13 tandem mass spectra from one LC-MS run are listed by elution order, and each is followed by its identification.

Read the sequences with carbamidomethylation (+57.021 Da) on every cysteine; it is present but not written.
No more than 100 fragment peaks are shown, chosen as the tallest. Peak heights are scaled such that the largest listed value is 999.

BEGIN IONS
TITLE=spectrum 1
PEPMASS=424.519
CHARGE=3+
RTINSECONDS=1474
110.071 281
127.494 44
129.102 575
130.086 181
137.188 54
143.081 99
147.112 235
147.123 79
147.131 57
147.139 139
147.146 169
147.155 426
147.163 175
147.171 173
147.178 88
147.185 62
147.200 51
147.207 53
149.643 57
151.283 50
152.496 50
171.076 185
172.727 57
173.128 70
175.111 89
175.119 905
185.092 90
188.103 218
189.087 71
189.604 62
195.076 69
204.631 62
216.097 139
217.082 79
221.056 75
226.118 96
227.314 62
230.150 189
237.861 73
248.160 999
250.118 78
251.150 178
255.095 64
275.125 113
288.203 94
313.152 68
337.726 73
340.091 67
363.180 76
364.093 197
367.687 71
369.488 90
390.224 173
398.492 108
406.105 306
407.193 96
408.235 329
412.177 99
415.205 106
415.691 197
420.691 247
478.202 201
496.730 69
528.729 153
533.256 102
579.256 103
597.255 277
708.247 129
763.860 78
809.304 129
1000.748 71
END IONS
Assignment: NTTDDKSM(ox)DTK (99%)
Modifications: oxidation on M8 | Molecular formula: C48H82N14O24S | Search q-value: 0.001 | Taxon: Saccharomyces cerevisiae
Peak identities: 129.10 y1-H2O | 130.09 y1-NH3 | 147.11 y1 | 188.10 a2 | 216.10 b2 | 230.15 y2-H2O | 248.16 y2 | 363.18 y6++ | 412.18 y7-NH3++ | 420.69 y7++ | 478.20 y8++ | 496.73 y9-CH4SO++ | 528.73 y9++ | 533.26 y5-CH4SO | 579.26 y10++ | 597.26 y5

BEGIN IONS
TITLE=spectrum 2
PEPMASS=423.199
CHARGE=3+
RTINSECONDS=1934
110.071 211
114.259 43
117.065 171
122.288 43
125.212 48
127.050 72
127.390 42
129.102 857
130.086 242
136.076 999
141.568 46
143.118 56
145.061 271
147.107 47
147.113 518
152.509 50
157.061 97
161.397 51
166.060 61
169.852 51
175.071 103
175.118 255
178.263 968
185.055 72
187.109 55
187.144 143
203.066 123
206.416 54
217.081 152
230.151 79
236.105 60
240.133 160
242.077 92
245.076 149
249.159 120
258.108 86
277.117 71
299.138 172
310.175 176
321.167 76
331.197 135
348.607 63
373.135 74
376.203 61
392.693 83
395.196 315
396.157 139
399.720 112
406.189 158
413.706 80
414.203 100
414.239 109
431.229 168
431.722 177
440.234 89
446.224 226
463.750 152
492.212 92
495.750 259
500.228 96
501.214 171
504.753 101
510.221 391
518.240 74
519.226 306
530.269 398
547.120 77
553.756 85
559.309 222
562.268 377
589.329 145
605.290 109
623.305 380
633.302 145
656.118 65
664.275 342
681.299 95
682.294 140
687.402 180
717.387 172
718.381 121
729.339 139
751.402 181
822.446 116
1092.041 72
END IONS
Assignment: GSDEQKIDTM(ox)K (99%)
Modifications: oxidation on M10 | Molecular formula: C50H86N14O22S | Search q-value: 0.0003 | Taxon: Saccharomyces cerevisiae
Peak identities: 117.07 a2 | 127.05 b2-H2O | 129.10 y1-H2O | 130.09 y1-NH3 | 145.06 b2 | 147.11 y1 | 230.15 y2-CH4SO | 242.08 b3-H2O | 331.20 y3-CH4SO | 373.14 internal-DEQ | 376.20 y6++ | 395.20 y3 | 431.23 y7-H2O++ | 431.72 y7-NH3++ | 440.23 y7++ | 446.22 y4-CH4SO | 492.21 y4-H2O | 495.75 y8-H2O++ | 504.75 y8++ | 510.22 y4 | 530.27 y9-CH4SO++ | 553.76 y9-NH3++ | 559.31 y5-CH4SO | 562.27 y9++ | 605.29 y5-H2O | 623.31 y5 | 687.40 y6-CH4SO | 751.40 y6

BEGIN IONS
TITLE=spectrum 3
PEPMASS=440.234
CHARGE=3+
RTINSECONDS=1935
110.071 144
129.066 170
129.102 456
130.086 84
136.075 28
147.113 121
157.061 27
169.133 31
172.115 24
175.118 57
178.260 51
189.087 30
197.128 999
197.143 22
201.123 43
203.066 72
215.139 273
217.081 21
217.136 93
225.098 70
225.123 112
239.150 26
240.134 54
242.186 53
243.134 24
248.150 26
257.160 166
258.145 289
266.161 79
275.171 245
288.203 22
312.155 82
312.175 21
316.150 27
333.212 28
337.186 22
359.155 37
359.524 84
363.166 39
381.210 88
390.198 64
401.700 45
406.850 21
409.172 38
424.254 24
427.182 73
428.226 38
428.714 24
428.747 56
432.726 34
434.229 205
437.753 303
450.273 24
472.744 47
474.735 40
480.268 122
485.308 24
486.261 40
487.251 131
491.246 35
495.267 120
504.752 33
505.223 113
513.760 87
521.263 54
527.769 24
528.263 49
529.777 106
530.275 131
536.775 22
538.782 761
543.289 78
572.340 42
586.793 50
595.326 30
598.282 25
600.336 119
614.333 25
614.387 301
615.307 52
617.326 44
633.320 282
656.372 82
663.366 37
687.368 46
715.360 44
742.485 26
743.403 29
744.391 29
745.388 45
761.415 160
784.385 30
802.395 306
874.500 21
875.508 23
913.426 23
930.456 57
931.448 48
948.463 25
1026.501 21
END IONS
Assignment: EISDIKKDDQK (99%)
Modifications: none | Molecular formula: C55H95N15O22 | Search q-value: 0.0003 | Taxon: Saccharomyces cerevisiae
Peak identities: 129.10 y1-H2O | 130.09 y1-NH3 | 147.11 y1 | 201.12 internal-IS | 203.07 internal-SD | 215.14 a2 | 225.12 b2-H2O | 242.19 internal-IK | 243.13 b2 | 257.16 y2-H2O | 258.15 y2-NH3 | 275.17 y2 | 312.16 b3-H2O | 316.15 internal-ISD | 359.16 internal-KDD | 359.52 y9+++ | 381.21 y6++ | 390.20 y3 | 427.18 b4-H2O | 428.75 y7-H2O++ | 434.23 p-H2O+++ | 437.75 y7++ | 485.31 internal-DIKK | 486.26 y8-H2O++ | 487.25 internal-KKDD | 495.27 y8++ | 505.22 y4 | 513.76 b9-H2O++ | 529.78 y9-H2O++ | 530.28 y9-NH3++ | 538.78 y9++ | 586.79 b10++ | 595.33 y10++ | 615.31 y5-H2O | 633.32 y5 | 743.40 y6-H2O | 744.39 y6-NH3 | 761.42 y6 | 874.50 y7 | 875.51 y7 M+1 | 1026.50 b9-H2O

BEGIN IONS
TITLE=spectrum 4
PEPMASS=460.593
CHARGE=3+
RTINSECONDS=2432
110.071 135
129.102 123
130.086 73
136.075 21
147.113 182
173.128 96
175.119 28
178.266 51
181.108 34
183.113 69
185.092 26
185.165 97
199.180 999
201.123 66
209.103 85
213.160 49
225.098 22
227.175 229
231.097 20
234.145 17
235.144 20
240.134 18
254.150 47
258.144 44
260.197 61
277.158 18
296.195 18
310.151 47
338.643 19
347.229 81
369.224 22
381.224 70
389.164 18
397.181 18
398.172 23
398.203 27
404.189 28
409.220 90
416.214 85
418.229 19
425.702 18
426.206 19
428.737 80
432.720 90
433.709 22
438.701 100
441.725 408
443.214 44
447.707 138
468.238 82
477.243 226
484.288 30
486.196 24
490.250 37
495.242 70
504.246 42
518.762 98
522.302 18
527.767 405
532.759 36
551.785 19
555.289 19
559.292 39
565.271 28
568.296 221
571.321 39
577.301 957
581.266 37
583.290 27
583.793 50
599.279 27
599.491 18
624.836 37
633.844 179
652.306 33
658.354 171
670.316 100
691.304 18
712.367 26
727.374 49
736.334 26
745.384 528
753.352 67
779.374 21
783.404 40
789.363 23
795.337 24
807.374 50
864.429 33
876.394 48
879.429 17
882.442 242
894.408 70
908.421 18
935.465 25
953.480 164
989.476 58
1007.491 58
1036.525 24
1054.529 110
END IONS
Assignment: LIVTAHSSSHSIK (99%)
Modifications: none | Molecular formula: C60H102N18O19 | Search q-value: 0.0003 | Taxon: Saccharomyces cerevisiae
Peak identities: 110.07 imm. H | 129.10 y1-H2O | 130.09 y1-NH3 | 147.11 y1 | 173.13 internal-VT-CO | 181.11 internal-AH-CO | 183.11 internal-VT-H2O | 185.17 internal-IV-CO | 199.18 a2 | 201.12 internal-VT | 209.10 internal-AH | 213.16 internal-IV | 225.10 internal-HS | 227.18 b2 | 260.20 y2 | 277.16 y5-H2O++ | 310.15 internal-TAH | 347.23 y3 | 397.18 internal-TAHS | 409.22 internal-VTAH | 432.72 y8-H2O++ | 441.73 y8++ | 468.24 y9-H2O++ | 477.24 y9++ | 484.29 y4 | 518.76 y10-H2O++ | 527.77 y10++ | 551.79 b11-H2O++ | 568.30 y11-H2O++ | 571.32 y5 | 577.30 y11++ | 624.84 y12-H2O++ | 633.84 y12++ | 658.35 y6 | 727.37 y7-H2O | 745.38 y7 | 864.43 y8-H2O | 882.44 y8 | 935.47 y9-H2O | 953.48 y9 | 1036.53 y10-H2O | 1054.53 y10

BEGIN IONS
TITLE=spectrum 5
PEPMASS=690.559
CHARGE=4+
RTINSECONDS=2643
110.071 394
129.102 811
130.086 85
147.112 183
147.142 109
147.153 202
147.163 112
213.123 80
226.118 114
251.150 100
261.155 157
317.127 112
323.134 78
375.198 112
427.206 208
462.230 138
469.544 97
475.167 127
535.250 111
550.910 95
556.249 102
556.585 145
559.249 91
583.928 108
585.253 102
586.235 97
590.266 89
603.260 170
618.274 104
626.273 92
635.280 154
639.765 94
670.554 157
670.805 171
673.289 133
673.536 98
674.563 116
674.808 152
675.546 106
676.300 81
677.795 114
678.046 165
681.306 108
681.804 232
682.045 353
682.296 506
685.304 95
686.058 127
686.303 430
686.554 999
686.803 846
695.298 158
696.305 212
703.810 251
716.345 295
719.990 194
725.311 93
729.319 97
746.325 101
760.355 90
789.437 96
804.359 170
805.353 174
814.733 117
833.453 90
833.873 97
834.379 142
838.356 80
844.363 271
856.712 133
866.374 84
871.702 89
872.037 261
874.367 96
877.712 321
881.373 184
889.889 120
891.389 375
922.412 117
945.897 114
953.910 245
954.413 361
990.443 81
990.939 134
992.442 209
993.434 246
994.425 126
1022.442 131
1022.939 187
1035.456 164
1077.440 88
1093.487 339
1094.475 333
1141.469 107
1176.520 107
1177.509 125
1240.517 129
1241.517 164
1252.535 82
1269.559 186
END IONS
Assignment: KTEDEIHEDTAHLM(ox)TTSNNNSNNK (99%)
Modifications: oxidation on M14 | Molecular formula: C109H175N35O47S | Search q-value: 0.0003 | Taxon: Saccharomyces cerevisiae
Peak identities: 110.07 imm. H | 129.10 y1-H2O | 130.09 y1-NH3 | 147.11 y1 | 213.12 b2-NH3 | 261.16 y2 | 375.20 y3 | 427.21 b7++ | 462.23 y4 | 469.54 b12+++ | 475.17 internal-TEDE | 556.25 b14+++ | 556.59 b14+++ M+1 | 559.25 y5-NH3 | 585.25 b5-H2O | 586.24 b5-NH3 | 603.26 b5 | 626.27 b11-H2O++ | 635.28 b11++ | 673.29 y6-NH3 | 674.56 p-CH4SO++++ | 674.81 p-CH4SO++++ M+1 | 686.06 p-H2O++++ | 686.30 p-NH3++++ | 686.55 p-NH3++++ M+1 | 686.80 p-NH3++++ M+2 | 695.30 b12-NH3++ | 703.81 b12++ | 716.35 b6 | 760.36 b13++ | 804.36 y7 | 833.87 b14++ | 834.38 b14++ M+1 | 871.70 b23+++ | 872.04 b23+++ M+1 | 874.37 y8-NH3 | 877.71 y23+++ | 891.39 y8 | 953.91 y17++ | 954.41 y17++ M+1 | 990.44 y18-CH4SO++ | 990.94 y18-CH4SO++ M+1 | 992.44 y9 | 1022.44 y18++ | 1022.94 y18++ M+1 | 1035.46 b18++ | 1093.49 y10 | 1176.52 y11-CH4SO | 1240.52 y11 | 1241.52 b22-NH3++ | 1252.54 b11-NH3 | 1269.56 b11

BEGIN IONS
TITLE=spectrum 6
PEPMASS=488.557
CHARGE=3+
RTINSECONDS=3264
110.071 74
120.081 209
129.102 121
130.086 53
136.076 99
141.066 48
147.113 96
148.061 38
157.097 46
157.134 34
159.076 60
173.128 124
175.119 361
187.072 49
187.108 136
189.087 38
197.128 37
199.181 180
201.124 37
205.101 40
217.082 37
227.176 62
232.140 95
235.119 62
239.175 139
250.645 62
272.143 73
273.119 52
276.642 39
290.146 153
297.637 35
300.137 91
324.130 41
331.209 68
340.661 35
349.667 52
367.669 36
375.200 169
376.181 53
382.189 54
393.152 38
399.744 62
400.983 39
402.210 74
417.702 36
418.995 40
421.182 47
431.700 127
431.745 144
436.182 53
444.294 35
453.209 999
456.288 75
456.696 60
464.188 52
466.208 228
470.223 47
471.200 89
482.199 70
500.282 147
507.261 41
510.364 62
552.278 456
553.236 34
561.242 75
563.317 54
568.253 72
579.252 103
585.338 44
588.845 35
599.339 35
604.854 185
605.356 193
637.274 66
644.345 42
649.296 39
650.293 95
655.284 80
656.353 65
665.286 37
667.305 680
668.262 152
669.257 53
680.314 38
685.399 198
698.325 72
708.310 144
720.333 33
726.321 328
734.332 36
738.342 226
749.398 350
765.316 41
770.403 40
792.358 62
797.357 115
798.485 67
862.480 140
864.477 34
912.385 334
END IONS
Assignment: FPHGESAADVYDR (99%)
Modifications: none | Molecular formula: C64H90N18O22 | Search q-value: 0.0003 | Taxon: Saccharomyces cerevisiae
Peak identities: 110.07 imm. H | 120.08 imm. F | 136.08 imm. Y | 141.07 internal-SA-H2O | 159.08 internal-SA | 175.12 y1 | 187.07 internal-GE | 189.09 internal-ES-CO | 217.08 internal-ES | 235.12 internal-PH | 273.12 y2-NH3 | 276.64 y4++ | 290.15 y2 | 324.13 internal-HGE | 382.19 b3 | 421.18 internal-PHGE | 436.18 y3-NH3 | 453.21 y3 | 456.70 b9++ | 552.28 y4 | 568.25 b5 | 579.25 internal-PHGESA | 637.27 b6-H2O | 649.30 y5-H2O | 655.28 b6 | 667.31 y5 | 698.33 a7 | 708.31 b7-H2O | 720.33 y6-H2O | 726.32 b7 | 738.34 y6 | 792.36 y7-NH3 | 797.36 b8 | 912.39 b9

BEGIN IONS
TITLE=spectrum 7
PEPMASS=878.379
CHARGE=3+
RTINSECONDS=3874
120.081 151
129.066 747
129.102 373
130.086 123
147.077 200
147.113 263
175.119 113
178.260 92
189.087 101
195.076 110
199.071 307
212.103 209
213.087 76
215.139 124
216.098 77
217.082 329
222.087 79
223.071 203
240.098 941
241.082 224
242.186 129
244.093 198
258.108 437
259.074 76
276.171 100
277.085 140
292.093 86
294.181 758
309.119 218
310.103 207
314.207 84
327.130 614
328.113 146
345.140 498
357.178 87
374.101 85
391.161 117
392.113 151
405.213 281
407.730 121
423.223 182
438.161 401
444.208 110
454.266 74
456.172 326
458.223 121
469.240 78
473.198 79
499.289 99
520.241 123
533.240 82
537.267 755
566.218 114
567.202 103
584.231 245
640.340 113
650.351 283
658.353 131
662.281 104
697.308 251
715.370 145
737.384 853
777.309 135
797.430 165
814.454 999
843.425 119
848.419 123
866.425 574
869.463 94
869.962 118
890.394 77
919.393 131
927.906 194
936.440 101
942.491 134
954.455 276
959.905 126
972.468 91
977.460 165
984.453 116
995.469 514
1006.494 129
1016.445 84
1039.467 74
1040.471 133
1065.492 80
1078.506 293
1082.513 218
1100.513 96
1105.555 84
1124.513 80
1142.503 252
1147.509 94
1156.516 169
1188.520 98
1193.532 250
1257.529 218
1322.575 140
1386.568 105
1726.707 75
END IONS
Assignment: EQSEQLKEQM(ox)EDM(ox)EESINEFK (99%)
Modifications: oxidation on M10 and oxidation on M13 | Molecular formula: C107H169N27O46S2 | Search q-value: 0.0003 | Taxon: Saccharomyces cerevisiae
Peak identities: 120.08 imm. F | 129.10 y1-H2O | 130.09 y1-NH3 | 147.11 y1 | 189.09 internal-SE-CO | 199.07 internal-SE-H2O | 216.10 internal-QS | 217.08 internal-SE | 240.10 b2-H2O | 241.08 b2-NH3 | 242.19 internal-LK | 244.09 internal-NE | 258.11 b2 | 259.07 internal-M(ox)E-H2O | 276.17 y2-H2O | 277.09 internal-M(ox)E | 294.18 y2 | 327.13 b3-H2O | 328.11 b3-NH3 | 345.14 b3 | 357.18 internal-INE | 374.10 internal-M(ox)ED-H2O | 391.16 internal-NEF | 392.11 internal-M(ox)ED | 405.21 y3-H2O | 423.22 y3 | 444.21 internal-ESIN | 456.17 b4-H2O | 458.22 internal-SEQL | 473.20 internal-QSEQ | 499.29 internal-EQLK | 520.24 y4-NH3 | 533.24 internal-KEQM(ox) | 537.27 y4 | 584.23 b5-H2O | 650.35 y5 | 737.38 y6 | 843.43 b7 | 848.42 y7-H2O | 866.43 y7 | 927.91 y15-CH4SO++ | 954.46 b8-H2O | 959.91 y15++ | 972.47 b8 | 977.46 y8-H2O | 984.45 y16-CH4SO++ | 995.47 y8 | 1016.45 y16++ | 1078.51 y9-CH4SO | 1082.51 b9-H2O | 1100.51 b9 | 1142.50 y9 | 1156.52 y19-CH4SO++ | 1188.52 y19++ | 1193.53 y10-CH4SO | 1257.53 y10 | 1322.58 y11-CH4SO | 1386.57 y11 | 1726.71 y14-CH4SO

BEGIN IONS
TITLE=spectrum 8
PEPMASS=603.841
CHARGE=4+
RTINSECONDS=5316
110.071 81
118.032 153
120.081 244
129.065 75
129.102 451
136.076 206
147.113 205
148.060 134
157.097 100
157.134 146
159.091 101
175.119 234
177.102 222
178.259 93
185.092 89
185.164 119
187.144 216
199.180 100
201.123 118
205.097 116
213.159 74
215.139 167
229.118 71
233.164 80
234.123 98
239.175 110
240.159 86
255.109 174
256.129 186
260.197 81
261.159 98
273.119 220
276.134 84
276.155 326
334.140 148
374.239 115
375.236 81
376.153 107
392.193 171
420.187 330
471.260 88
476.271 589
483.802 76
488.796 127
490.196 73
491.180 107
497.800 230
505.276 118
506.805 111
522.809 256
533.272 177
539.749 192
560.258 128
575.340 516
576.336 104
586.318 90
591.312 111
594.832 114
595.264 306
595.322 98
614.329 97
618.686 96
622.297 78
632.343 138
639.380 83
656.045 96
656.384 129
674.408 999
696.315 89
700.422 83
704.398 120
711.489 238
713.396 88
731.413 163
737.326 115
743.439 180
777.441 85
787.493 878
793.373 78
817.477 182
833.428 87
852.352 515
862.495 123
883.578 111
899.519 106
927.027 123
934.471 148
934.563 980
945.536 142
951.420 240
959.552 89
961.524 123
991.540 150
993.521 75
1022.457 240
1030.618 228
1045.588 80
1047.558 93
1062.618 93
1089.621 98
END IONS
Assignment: GFEIIDALHEHPAVTAPVVLKR (90%)
Modifications: none | Molecular formula: C111H178N30O30 | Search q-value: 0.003 | Taxon: Saccharomyces cerevisiae
Peak identities: 110.07 imm. H | 120.08 imm. F | 175.12 y1 | 177.10 a2 | 205.10 b2 | 334.14 b3 | 656.05 y18+++ | 656.38 y18+++ M+1 | 711.49 y6 | 883.58 y8 | 927.03 y17++

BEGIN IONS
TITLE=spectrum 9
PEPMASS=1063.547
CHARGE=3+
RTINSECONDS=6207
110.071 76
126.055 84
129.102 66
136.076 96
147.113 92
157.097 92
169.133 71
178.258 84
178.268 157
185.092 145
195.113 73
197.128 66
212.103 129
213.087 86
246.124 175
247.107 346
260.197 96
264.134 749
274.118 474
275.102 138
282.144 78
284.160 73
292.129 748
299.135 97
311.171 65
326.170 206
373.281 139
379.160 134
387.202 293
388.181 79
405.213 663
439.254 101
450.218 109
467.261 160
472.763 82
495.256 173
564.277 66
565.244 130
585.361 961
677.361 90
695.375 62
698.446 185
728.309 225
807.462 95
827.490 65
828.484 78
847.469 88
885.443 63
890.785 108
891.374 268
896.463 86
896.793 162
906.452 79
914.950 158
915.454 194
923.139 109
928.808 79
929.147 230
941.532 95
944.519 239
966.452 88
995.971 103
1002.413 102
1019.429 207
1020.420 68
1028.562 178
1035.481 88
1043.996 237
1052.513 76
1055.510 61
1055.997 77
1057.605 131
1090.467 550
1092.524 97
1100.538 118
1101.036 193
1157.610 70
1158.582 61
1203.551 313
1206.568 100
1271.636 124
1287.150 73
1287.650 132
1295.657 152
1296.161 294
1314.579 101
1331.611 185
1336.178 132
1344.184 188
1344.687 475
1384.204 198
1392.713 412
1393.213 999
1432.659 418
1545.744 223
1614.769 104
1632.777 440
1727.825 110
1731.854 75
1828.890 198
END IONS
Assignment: QYIPPPLTTSLHINNNNNESNELPDLLK (99%)
Modifications: none | Molecular formula: C140H222N38O47 | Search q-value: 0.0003 | Taxon: Saccharomyces cerevisiae
Peak identities: 110.07 imm. H | 129.10 y1-H2O | 136.08 imm. Y | 147.11 y1 | 260.20 y2 | 264.13 a2 | 274.12 b2-H2O | 275.10 b2-NH3 | 292.13 b2 | 326.17 internal-LPD | 373.28 y3 | 387.20 b3-H2O | 405.21 b3 | 439.25 internal-LPDL | 585.36 y5 | 698.45 y6 | 827.49 y7 | 928.81 y25+++ | 929.15 y25+++ M+1 | 941.53 y8 | 1028.56 y9 | 1157.61 y10 | 1271.64 y11 | 1287.15 y23-NH3++ | 1287.65 y23-NH3++ M+1 | 1295.66 y23++ | 1296.16 y23++ M+1 | 1344.18 y24++ | 1344.69 y24++ M+1 | 1384.20 y25-NH3++ | 1392.71 y25++ | 1393.21 y25++ M+1 | 1727.83 y15

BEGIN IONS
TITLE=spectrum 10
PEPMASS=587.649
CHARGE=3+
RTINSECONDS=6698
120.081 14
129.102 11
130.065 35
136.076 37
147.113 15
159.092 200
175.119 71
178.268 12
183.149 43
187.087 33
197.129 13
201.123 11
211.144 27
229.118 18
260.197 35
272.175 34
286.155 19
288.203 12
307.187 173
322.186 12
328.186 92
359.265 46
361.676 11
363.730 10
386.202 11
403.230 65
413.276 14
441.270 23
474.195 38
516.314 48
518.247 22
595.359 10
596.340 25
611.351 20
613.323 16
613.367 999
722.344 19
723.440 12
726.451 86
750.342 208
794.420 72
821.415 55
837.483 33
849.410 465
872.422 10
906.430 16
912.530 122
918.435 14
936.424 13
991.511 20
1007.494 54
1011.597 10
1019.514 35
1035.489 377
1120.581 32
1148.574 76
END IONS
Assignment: SRDDLYVWIPILDR (99%)
Modifications: none | Molecular formula: C81H125N21O23 | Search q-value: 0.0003 | Taxon: Saccharomyces cerevisiae
Peak identities: 136.08 imm. Y | 159.09 imm. W | 175.12 y1 | 183.15 internal-IP-CO | 201.12 internal-DL-CO | 211.14 internal-IP | 229.12 internal-DL | 286.16 internal-VW | 307.19 y5++ | 363.73 y6++ | 386.20 y3-NH3 | 403.23 y3 | 474.20 b4 | 516.31 y4 | 518.25 b8++ | 595.36 y5-H2O | 596.34 y5-NH3 | 613.37 y5 | 722.34 a6 | 726.45 y6 | 750.34 b6 | 821.42 a7 | 849.41 b7 | 912.53 y7 | 1007.49 a8 | 1011.60 y8 | 1035.49 b8 | 1120.58 a9 | 1148.57 b9

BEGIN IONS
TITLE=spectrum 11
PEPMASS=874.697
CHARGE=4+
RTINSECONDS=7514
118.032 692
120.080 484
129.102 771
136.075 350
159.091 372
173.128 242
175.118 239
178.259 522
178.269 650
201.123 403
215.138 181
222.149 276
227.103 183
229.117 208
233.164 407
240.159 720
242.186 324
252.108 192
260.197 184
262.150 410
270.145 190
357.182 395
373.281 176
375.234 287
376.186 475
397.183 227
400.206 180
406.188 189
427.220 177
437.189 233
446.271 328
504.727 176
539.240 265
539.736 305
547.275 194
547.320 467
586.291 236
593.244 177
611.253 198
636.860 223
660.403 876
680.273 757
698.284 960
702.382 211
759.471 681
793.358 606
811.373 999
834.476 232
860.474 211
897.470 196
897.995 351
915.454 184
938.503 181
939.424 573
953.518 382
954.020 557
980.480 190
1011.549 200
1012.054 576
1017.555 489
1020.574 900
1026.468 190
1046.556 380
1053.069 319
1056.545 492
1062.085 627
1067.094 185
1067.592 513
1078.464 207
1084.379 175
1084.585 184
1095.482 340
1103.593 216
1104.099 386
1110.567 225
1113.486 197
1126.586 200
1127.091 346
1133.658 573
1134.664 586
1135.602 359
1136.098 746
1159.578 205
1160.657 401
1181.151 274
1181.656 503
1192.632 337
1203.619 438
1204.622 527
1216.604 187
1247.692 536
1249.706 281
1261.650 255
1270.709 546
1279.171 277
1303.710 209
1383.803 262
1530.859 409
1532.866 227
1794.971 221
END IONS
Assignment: NHGQSSSIQSSLM(ox)TNLTYFLHLSVFNAELLK (99%)
Modifications: oxidation on M13 | Molecular formula: C155H243N41O49S | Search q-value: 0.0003 | Taxon: Saccharomyces cerevisiae
Peak identities: 120.08 imm. F | 129.10 y1-H2O | 136.08 imm. Y | 242.19 y2-H2O | 252.11 b2 | 260.20 y2 | 373.28 y3 | 397.18 b8-H2O++ | 406.19 b8++ | 437.19 b4 | 504.73 b10-H2O++ | 593.24 b6-H2O | 611.25 b6 | 680.27 b7-H2O | 698.28 b7 | 793.36 b8-H2O | 811.37 b8 | 834.48 y7 | 898.00 y15++ | 939.42 b9 | 1011.55 y17++ | 1020.57 y9 | 1026.47 b10 | 1053.07 y18-H2O++ | 1062.09 y18++ | 1095.48 b11-H2O | 1103.59 y19-CH4SO++ | 1104.10 y19-CH4SO++ M+1 | 1113.49 b11 | 1126.59 y19-H2O++ | 1127.09 y19-NH3++ | 1133.66 y10 | 1134.66 y10 M+1 | 1135.60 y19++ | 1136.10 y19++ M+1 | 1270.71 y11 | 1279.17 y22++ | 1383.80 y12 | 1530.86 y13 | 1794.97 y15

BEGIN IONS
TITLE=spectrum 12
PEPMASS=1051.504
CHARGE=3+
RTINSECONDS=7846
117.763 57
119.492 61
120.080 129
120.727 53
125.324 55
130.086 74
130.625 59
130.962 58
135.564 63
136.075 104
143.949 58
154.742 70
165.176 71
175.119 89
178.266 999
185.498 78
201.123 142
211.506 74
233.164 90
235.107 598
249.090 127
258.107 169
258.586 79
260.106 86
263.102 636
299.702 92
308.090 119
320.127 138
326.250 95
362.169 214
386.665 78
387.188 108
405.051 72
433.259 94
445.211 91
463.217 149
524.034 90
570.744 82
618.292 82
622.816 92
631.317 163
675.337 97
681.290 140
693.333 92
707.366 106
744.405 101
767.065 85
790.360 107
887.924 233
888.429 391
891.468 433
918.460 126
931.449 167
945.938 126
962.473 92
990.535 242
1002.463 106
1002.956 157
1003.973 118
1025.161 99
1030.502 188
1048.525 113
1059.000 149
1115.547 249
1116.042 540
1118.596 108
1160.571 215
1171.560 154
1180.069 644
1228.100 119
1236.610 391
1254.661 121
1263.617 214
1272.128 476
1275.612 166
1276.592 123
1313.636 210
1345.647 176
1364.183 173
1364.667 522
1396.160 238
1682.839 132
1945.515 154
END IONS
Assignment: DFVTM(ox)AIEIINDIRDDDIEKQEQEEK (99%)
Modifications: oxidation on M5 | Molecular formula: C133H214N34O52S | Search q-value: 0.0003 | Taxon: Saccharomyces cerevisiae
Peak identities: 120.08 imm. F | 130.09 y1-NH3 | 201.12 internal-VT | 235.11 a2 | 249.09 internal-TM(ox) | 258.11 internal-QE | 263.10 b2 | 320.13 internal-TM(ox)A | 362.17 b3 | 387.19 y3-H2O | 445.21 b4-H2O | 463.22 b4 | 681.29 b6 | 790.36 y6 | 887.92 y14++ | 888.43 y14++ M+1 | 918.46 y7 | 1002.46 y16++ | 1002.96 y16++ M+1 | 1059.00 y17++ | 1115.55 y18++ | 1116.04 y18++ M+1 | 1160.57 y9 | 1171.56 y19-NH3++ | 1180.07 y19++ | 1228.10 y20-NH3++ | 1236.61 y20++ | 1263.62 b11 | 1272.13 y21++ | 1275.61 y10 | 1345.65 y22++ | 1396.16 y23++

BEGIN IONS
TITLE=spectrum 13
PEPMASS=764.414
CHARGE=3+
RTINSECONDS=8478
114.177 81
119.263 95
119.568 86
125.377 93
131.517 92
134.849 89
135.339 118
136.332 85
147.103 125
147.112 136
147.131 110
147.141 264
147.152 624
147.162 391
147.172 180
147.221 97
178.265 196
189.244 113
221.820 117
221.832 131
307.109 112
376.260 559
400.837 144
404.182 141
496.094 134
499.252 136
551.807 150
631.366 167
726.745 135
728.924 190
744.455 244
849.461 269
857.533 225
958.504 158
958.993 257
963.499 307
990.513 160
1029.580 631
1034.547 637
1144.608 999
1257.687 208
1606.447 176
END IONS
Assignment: LIAHDWLNALDGDLIELLEK (90%)
Modifications: none | Molecular formula: C105H167N25O32 | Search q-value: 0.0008 | Taxon: Saccharomyces cerevisiae
Peak identities: 147.11 y1 | 631.37 y5 | 744.46 y6 | 849.46 b7 | 857.53 y7 | 963.50 b8 | 1029.58 y9 | 1034.55 b9 | 1144.61 y10 | 1257.69 y11

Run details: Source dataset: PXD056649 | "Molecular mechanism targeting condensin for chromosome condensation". The sample was sourced from Saccharomyces cerevisiae. Experimental condition: material: recombinant full-length Sgo1 with condensin holo-complex; treatment: BS3 crosslinking; extract: gel band, GluC then trypsin digest. The protease here was trypsin. The spectra were recorded on Orbitrap Fusion Lumos.